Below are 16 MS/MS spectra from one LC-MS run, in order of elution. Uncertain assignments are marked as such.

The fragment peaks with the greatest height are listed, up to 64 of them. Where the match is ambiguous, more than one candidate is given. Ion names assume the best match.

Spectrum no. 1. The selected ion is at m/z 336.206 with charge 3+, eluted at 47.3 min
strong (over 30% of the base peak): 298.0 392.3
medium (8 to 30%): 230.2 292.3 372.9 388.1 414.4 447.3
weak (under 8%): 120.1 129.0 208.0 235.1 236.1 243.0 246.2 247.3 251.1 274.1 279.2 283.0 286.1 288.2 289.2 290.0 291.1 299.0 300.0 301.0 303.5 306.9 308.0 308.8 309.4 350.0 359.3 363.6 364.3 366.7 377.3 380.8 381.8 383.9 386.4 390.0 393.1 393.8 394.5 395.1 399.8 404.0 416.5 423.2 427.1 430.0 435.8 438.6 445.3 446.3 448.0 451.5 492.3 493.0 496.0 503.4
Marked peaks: y4+ = 503.4, y6++ = 372.9, y7+++ = 298.0, a2+ = 235.1, imm(F) = 120.1
Likeliest peptide: DFKISRKL
Estimated confidence: 0.90

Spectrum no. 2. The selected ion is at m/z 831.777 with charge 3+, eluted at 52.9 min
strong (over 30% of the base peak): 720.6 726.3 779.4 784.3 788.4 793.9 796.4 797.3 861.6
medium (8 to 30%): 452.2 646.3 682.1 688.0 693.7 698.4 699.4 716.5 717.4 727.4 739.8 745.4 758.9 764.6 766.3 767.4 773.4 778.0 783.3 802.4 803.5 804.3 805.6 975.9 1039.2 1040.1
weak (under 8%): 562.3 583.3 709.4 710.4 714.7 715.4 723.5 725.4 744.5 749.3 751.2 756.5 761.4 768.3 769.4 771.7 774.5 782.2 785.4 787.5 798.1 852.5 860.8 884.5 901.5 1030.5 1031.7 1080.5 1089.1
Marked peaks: y7+ = 773.4, y8+ = 901.5, y9+ = 1030.5, y21+++ = 793.9, b6+ = 726.3, b18++ = 1039.2, b21+++ = 783.3, b6-NH3+ = 709.4, a6+ = 698.4, y7+ isotope = 774.5
Likeliest peptide: DRAVFHPALRNVSEKPMKVNGQ
Estimated confidence: 0.60

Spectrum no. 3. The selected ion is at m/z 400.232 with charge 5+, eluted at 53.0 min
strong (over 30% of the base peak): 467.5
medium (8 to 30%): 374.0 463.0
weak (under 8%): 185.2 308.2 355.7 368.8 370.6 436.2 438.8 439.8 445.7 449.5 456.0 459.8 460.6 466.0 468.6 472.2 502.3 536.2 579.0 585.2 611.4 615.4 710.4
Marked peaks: y10++ = 615.4, b8++ = 463.0
Likeliest peptide: DRATPVKRETKHVFLSL
Estimated confidence: 0.60

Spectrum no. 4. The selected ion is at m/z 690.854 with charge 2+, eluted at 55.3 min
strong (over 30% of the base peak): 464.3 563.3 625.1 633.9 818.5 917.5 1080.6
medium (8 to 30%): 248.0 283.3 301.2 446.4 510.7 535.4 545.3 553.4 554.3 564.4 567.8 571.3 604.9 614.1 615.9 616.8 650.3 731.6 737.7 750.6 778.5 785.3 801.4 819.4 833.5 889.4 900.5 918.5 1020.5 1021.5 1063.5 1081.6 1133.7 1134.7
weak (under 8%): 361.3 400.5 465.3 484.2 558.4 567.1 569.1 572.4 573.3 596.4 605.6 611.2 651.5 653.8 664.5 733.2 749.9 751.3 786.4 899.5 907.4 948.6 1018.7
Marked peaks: y2+ = 248.0, y3+ = 361.3, y7+ = 818.5, y8+ = 917.5, y9+ = 1080.6, y10++ = 604.9, b3+ = 301.2, b4+ = 464.3, b5+ = 563.3, b6+ = 650.3, b7+ = 778.5, b8+ = 907.4, b9+ = 1020.5, b10+ = 1133.7, b11++ = 625.1, y7-NH3+ = 801.4, y8-H2O+ = 899.5, y8-NH3+ = 900.5, y9-NH3+ = 1063.5, b3-H2O+ = 283.3, b5-H2O+ = 545.3, b8-H2O+ = 889.4, a5+ = 535.4, b4+ isotope = 465.3, b5+ isotope = 564.4, b6+ isotope = 651.5, y7+ isotope = 819.4, y8+ isotope = 918.5, b9+ isotope = 1021.5, y9+ isotope = 1081.6, b10+ isotope = 1134.7
Likeliest peptide: DGKYVSKELIDN
Estimated confidence: 0.99

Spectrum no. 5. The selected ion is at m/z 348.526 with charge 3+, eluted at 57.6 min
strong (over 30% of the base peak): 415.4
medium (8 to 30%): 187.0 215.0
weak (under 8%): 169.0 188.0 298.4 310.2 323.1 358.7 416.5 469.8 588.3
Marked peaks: y4+ = 588.3, y5++ = 358.7, y6++ = 415.4, b2+ = 215.0, a2+ = 187.0
Likeliest peptide: DVLQIHRY
Estimated confidence: 0.90

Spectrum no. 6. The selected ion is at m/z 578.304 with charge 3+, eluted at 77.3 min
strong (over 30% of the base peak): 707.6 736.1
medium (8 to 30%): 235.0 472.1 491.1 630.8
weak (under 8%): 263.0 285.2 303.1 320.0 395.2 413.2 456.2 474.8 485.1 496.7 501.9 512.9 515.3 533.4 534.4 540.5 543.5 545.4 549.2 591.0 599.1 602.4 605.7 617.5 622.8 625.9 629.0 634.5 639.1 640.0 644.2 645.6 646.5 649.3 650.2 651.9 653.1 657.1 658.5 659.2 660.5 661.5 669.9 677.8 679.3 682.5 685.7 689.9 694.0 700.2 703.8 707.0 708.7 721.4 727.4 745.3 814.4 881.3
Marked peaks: y11++ = 545.4, y13++ = 630.8, y15++ = 707.6, y15+++ = 472.1, y16++ = 736.1, y16+++ = 491.1, b2+ = 263.0, b3+ = 320.0, b7+ = 644.2, a2+ = 235.0
Likeliest peptide: DFGPGGISGVGSLTRANK
Estimated confidence: 0.90

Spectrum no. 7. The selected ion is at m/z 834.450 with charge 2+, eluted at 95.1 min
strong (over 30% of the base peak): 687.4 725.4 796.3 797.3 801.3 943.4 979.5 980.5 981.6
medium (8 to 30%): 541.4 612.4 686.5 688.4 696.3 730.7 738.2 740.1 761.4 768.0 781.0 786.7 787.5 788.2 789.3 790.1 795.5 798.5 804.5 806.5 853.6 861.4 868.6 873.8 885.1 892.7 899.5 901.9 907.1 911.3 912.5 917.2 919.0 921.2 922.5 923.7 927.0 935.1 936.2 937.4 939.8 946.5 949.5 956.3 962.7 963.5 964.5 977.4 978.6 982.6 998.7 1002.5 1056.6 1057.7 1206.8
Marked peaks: y8+ = 687.4, y10+ = 943.4, y11+ = 1056.6, b6+ = 612.4, b7+ = 725.4, b9+ = 981.6, b12+ = 1206.8, b9-H2O+ = 963.5, y8+ isotope = 688.4, b9-H2O+ isotope = 964.5, b9+ isotope = 982.6, y11+ isotope = 1057.7
Likeliest peptide: DGVVQLIKQPGASLDAG
Estimated confidence: 0.90

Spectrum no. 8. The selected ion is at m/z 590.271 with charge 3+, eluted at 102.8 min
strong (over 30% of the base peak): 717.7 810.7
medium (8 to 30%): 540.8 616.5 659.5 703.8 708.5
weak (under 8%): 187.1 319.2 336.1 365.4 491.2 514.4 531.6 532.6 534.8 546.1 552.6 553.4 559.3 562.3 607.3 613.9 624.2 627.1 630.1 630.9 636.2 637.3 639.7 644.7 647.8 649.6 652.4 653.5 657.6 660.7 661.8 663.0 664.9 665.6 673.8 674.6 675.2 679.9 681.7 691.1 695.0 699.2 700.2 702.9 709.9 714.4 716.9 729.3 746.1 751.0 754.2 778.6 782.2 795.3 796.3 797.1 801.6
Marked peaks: y2+ = 336.1, b10++ = 607.3, b12++ = 717.7, b13++ = 810.7, b13+++ = 540.8, b12-H2O++ = 708.5
Likeliest peptide: DKQLHSFDLEGYWM
Estimated confidence: 0.90

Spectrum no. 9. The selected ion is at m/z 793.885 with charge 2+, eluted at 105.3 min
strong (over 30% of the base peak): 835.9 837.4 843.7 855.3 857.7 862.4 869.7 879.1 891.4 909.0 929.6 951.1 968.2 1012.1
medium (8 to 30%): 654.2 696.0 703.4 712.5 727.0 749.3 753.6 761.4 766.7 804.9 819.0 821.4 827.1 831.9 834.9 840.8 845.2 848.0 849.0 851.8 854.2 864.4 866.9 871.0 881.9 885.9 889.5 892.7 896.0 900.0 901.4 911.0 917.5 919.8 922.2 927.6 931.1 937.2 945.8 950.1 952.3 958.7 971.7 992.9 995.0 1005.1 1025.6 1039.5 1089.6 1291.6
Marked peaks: y5+ = 654.2, y8+ = 968.2, y9+ = 1039.5, b10+ = 1089.6, b12+ = 1291.6, y6-H2O+ = 749.3
Likeliest peptide: DFITAASNLRAMNY
Estimated confidence: 0.90

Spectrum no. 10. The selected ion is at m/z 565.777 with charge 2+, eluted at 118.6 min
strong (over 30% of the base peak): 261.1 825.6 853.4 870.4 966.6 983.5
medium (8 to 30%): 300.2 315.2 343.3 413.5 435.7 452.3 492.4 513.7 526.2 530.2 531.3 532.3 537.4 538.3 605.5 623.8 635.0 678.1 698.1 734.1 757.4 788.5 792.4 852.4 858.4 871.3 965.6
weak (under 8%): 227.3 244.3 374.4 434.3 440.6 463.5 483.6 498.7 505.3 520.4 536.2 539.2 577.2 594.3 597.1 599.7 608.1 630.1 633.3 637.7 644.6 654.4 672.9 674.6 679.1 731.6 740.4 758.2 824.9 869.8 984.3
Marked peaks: y2+ = 261.1, y3+ = 374.4, y6+ = 788.5, b4+ = 343.3, b7+ = 757.4, b8+ = 870.4, b9+ = 983.5, b8-H2O+ = 852.4, b8-NH3+ = 853.4, b9-H2O+ = 965.6, b9-NH3+ = 966.6, a4+ = 315.2, b7+ isotope = 758.2, b8+ isotope = 871.3, b9+ isotope = 984.3
Likeliest peptide: DAGVNNWILE
Estimated confidence: 0.99

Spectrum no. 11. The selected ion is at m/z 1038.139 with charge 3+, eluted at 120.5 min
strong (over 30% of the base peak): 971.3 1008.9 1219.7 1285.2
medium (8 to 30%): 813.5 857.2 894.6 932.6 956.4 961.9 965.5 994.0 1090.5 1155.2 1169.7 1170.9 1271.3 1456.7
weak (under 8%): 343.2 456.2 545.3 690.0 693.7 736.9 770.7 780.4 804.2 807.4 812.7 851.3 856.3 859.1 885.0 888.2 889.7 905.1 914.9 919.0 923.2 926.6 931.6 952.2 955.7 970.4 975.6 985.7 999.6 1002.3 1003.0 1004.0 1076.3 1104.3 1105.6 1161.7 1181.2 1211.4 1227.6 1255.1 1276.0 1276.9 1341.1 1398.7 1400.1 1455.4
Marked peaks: y5+ = 545.3, y23+++ = 961.9, b17++ = 1090.5, b19+++ = 813.5, b22++ = 1398.7, b24+++ = 1008.9, y24-H2O+++ = 994.0, b15-NH3++ or b15-H2O++ = 956.4
Likeliest peptide: DDVRMMREIEQFYNTHIEEMPMNIA
Estimated confidence: 0.90

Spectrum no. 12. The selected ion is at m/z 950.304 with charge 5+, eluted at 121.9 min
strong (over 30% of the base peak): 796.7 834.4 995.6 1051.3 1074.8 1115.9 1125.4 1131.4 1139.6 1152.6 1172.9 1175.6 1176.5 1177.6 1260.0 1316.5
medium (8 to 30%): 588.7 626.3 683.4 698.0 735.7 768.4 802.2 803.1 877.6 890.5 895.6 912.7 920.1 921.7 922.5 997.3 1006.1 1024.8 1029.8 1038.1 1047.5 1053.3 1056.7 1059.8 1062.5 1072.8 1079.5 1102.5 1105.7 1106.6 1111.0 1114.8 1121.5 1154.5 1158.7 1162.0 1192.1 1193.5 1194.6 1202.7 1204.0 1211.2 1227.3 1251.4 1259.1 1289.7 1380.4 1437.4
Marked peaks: y9+ = 1175.6, y16++ = 995.6, y17++ = 1059.8, b21++ = 1202.7, b22++ = 1259.1, y26+++ or b28+++ = 1062.5, b10-NH3+ or b19++ = 1102.5, y29+++ or y19++ = 1172.9, y9+ isotope = 1176.5
Likeliest peptide: DIDM(ox)SKRAGELTTEELERIVTIIQNPSQFKIPSWFLNRQK
Estimated confidence: 0.90

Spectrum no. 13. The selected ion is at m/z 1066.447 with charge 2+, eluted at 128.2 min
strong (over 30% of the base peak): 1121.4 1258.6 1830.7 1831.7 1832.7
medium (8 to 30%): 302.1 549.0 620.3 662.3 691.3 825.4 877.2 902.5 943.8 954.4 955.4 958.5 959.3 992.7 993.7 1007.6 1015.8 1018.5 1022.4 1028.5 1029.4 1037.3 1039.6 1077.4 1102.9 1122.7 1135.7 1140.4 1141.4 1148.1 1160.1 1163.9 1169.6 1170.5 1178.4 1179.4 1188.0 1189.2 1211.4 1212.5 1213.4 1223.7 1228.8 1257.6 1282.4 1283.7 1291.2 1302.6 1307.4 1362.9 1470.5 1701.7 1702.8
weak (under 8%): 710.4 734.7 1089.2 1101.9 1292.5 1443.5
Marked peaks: y2+ = 302.1, y9+ = 1178.4, y10+ = 1307.4, y11+ = 1470.5, b6+ = 662.3, b7+ = 825.4, b8+ = 954.4, b9+ = 1140.4, b10+ = 1211.4, b11+ = 1282.4, b14+ = 1701.7, b15+ = 1830.7, b8+ isotope = 955.4, y9+ isotope = 1179.4, b10+ isotope = 1212.5, b15+ isotope = 1831.7
Likeliest peptide: DEKAAFYEWAAC(cam)QMEPW
Estimated confidence: 0.99

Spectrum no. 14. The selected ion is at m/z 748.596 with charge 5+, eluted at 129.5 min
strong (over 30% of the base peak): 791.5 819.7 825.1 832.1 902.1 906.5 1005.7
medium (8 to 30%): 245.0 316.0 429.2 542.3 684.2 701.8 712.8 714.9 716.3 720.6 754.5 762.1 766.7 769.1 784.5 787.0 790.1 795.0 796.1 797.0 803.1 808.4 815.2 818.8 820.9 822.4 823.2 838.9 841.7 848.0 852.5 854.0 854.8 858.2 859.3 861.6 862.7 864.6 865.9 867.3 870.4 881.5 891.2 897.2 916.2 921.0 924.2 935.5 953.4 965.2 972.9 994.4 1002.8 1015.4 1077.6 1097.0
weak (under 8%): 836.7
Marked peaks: y8+ = 825.1, b2+ = 245.0, b3+ = 316.0, b4+ = 429.2, b5+ = 542.3, b7+ = 754.5, b8+ = 867.3, b27+++ = 1005.7, b10-H2O+ or b29+++ = 1077.6
Likeliest peptide: DEALLPDLNNAREISRHIVFAVLKQAVSEGM(ox)STV
Estimated confidence: 0.90

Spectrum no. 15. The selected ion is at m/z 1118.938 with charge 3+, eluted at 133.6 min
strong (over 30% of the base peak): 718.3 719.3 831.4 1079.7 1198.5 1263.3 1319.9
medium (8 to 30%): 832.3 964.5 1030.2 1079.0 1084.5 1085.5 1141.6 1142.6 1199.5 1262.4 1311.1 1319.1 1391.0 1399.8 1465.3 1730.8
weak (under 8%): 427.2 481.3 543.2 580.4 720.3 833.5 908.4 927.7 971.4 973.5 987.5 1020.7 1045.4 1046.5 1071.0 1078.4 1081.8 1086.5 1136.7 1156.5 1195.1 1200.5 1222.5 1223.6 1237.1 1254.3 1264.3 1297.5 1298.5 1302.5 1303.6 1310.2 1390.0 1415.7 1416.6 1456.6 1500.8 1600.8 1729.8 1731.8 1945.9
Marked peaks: y7+ = 718.3, y8+ = 831.4, y10+ = 987.5, y12+ = 1141.6, y13+ = 1198.5, y14+ = 1297.5, y26++ = 1237.1, b4+ = 427.2, b9+ = 1045.4, b12+ = 1302.5, b13+ = 1415.7, b16+ = 1729.8, b21++ = 1079.0, b26++ = 1262.4, b27++ = 1319.1, b27-H2O++ = 1310.2, y11+ or b10-H2O+ = 1084.5, y7+ isotope = 719.3, y8+ isotope = 832.3, b9+ isotope = 1046.5, y12+ isotope = 1142.6, y13+ isotope = 1199.5, y14+ isotope = 1298.5, b13+ isotope = 1416.6
Likeliest peptide: DVLVMPNLYGSILSNIGSALVGGPGVIPGANFGR
Estimated confidence: 0.90

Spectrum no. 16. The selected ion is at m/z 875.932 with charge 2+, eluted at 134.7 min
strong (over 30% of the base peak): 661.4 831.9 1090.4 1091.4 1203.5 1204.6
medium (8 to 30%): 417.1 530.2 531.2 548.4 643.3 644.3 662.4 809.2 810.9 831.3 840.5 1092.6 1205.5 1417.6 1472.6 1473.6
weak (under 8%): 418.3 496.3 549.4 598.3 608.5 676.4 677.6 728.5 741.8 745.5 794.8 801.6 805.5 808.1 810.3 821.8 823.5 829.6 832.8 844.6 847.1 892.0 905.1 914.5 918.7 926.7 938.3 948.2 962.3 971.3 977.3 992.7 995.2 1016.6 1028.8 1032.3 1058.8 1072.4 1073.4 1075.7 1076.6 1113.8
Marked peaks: y5+ = 676.4, y6+ = 805.5, y9+ = 1090.4, y10+ = 1203.5, y12+ = 1417.6, b5+ = 548.4, b6+ = 661.4, b10+ = 1075.7, b13+ = 1472.6, y9-H2O+ = 1072.4, b4-H2O+ = 417.1, b5-H2O+ = 530.2, b6-H2O+ = 643.3, b4-H2O+ isotope = 418.3, b5-H2O+ isotope = 531.2, b5+ isotope = 549.4, b6-H2O+ isotope = 644.3, b6+ isotope = 662.4, y9-H2O+ isotope = 1073.4
Likeliest peptide: DAFTILPSTEYSFFI
Estimated confidence: 0.90

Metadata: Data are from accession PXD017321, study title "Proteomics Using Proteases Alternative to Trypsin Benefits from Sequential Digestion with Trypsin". The specimen is from Schizosaccharomyces pombe OY26. The sample: strain: oy26; material: whole cell lysate; extract: in-gel digest with AspN. Proteins were subjected to digestion with Asp-N. Fragmentation was carried out by CID, with LTQ Orbitrap Elite as the instrument. Fragment masses are of low resolution, good to about 0.5 m/z.